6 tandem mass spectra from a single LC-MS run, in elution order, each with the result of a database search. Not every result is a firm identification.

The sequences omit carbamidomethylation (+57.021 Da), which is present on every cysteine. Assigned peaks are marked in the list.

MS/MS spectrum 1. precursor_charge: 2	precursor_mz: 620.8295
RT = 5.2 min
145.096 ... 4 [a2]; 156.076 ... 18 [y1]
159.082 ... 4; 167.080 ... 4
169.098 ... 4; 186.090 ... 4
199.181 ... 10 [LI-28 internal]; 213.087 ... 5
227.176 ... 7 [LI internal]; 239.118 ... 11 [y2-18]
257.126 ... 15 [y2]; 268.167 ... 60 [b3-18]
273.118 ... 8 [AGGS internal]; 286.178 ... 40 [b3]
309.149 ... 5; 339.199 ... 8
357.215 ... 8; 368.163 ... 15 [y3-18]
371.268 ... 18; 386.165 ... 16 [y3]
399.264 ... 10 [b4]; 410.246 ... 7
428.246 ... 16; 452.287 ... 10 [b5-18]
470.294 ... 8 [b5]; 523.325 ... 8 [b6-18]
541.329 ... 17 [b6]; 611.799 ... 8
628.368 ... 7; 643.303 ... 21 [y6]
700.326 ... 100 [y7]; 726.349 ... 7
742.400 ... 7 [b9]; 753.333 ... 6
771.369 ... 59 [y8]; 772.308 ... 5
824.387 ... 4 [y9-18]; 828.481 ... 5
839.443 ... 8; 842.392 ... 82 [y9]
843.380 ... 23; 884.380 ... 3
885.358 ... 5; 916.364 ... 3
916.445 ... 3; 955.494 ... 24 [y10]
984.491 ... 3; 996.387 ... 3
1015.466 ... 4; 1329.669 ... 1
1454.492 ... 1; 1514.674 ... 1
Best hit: ATLIAAGGSIETH (confidence 99%)

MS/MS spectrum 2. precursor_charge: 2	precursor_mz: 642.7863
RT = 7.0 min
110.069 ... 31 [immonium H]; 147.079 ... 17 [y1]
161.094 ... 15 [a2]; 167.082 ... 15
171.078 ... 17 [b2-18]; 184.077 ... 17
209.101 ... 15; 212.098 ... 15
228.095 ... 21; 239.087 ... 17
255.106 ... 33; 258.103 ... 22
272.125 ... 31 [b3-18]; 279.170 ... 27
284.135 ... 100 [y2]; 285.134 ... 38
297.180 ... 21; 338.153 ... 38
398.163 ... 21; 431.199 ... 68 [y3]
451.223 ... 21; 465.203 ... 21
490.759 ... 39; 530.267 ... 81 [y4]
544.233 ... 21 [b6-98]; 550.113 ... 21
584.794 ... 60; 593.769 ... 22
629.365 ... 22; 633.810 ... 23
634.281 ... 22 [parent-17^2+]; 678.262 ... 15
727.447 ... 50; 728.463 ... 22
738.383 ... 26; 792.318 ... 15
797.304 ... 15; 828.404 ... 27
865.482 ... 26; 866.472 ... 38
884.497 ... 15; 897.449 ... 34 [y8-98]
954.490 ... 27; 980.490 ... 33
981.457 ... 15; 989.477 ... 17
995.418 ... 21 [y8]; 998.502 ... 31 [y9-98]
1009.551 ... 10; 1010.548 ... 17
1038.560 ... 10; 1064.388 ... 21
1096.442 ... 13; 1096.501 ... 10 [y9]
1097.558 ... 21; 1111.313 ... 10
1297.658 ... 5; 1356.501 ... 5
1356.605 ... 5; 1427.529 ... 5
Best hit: STTS[+79.9663]GQLVFHQ (confidence 90%)

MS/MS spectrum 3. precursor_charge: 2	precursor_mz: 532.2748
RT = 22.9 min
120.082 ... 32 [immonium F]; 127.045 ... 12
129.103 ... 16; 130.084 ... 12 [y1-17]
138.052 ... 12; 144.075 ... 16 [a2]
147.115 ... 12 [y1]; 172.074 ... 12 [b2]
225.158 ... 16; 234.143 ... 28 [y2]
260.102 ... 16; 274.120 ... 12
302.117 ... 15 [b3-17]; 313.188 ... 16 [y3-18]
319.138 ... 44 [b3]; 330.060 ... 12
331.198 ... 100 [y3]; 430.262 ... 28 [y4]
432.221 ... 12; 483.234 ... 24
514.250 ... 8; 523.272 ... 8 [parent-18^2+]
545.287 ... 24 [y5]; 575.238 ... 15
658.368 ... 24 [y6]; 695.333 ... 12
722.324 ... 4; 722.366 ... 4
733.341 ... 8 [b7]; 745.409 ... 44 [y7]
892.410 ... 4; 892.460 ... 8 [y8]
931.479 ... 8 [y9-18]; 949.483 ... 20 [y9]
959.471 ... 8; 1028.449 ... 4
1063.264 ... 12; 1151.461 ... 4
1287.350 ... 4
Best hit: NGFSLDVPSK (confidence 99%)

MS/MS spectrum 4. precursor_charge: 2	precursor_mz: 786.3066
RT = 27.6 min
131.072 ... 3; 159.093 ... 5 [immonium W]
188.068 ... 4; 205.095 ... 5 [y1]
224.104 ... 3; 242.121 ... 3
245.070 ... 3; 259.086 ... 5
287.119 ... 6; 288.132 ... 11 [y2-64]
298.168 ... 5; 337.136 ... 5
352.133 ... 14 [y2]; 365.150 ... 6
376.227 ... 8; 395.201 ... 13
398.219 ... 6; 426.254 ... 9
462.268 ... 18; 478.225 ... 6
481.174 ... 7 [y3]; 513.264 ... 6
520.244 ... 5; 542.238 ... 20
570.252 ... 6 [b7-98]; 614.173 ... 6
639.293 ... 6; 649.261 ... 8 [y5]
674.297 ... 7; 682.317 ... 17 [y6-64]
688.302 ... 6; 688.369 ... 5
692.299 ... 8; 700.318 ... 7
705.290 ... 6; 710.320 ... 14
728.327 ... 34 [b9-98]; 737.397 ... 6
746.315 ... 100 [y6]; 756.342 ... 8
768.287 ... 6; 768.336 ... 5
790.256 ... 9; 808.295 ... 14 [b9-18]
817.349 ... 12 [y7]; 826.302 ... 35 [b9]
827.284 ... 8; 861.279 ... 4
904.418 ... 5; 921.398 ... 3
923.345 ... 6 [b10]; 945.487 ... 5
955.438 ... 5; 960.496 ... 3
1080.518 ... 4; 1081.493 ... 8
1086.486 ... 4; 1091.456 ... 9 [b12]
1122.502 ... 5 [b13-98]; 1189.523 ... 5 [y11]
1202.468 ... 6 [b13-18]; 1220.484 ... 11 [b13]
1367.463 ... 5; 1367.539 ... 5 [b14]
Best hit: ASGS[+79.9663]PSTSAPPAEM[+15.9949]W (confidence 70%); ASGSPS[+79.9663]TSAPPAEM[+15.9949]W (confidence 20%); AS[+79.9663]GSPSTSAPPAEM[+15.9949]W (confidence 5%)

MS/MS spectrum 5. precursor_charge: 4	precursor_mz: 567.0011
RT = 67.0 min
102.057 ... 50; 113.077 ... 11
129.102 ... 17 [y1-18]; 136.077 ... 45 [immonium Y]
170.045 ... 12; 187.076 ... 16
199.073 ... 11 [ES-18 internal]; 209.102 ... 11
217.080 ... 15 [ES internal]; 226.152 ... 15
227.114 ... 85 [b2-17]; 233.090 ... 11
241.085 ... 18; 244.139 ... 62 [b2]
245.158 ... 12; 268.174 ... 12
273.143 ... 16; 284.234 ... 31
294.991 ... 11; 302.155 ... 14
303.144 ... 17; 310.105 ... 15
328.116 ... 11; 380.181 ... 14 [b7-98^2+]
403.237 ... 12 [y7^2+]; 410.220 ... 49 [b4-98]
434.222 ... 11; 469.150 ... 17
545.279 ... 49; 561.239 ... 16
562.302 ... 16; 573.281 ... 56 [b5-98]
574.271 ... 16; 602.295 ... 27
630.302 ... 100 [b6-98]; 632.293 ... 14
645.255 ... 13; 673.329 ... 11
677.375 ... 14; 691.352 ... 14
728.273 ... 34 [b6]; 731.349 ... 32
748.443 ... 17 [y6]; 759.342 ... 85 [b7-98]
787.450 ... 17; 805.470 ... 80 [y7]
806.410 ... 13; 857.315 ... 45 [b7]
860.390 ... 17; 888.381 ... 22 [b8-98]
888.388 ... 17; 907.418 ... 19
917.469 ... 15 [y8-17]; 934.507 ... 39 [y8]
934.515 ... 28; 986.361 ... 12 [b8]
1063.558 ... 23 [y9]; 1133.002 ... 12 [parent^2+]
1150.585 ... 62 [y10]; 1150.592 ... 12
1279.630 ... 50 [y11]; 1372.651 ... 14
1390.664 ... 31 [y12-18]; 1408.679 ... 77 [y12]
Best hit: SRPS[+79.9663]YGEEESEEGGYRKPK (confidence 98%)

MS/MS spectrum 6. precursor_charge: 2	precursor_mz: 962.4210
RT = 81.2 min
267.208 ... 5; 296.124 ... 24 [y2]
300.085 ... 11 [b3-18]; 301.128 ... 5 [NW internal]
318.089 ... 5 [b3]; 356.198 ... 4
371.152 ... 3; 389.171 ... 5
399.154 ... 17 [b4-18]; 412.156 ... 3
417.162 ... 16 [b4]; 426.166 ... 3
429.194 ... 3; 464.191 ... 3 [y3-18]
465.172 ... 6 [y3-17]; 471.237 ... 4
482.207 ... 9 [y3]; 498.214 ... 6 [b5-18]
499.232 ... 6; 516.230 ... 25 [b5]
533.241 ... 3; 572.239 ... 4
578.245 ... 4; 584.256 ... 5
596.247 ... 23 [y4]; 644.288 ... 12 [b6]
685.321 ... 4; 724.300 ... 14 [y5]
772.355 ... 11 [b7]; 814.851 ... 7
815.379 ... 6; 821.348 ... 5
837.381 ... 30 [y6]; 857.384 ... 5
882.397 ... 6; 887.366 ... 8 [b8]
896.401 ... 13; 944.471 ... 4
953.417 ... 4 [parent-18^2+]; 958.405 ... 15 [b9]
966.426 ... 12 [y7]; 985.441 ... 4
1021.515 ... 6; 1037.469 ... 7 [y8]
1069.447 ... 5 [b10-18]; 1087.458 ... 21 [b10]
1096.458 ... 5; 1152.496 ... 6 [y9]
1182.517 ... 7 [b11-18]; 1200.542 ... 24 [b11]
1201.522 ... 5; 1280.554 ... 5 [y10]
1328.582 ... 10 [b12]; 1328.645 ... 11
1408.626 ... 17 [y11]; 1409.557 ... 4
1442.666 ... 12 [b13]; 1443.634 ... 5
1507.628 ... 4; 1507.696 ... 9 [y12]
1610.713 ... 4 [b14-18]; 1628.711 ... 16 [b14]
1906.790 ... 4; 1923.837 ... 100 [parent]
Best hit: DDSVVQQDAELQNWYN (confidence 99%)

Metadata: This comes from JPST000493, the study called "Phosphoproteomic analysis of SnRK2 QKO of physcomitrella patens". The study looks for phosphoproteins that act downstream of SnRK2 protein kinases in abscisic acid (ABA) signalling in the moss Physcomitrella patens. Phosphoproteomes of a SnRK2 quadruple knockout mutant were measured by label-free LC-MS/MS, presumably alongside wild type. Sample details: organism: Physcomitrella patens. For digestion, trypsin was used. Measured on TripleTOF 5600.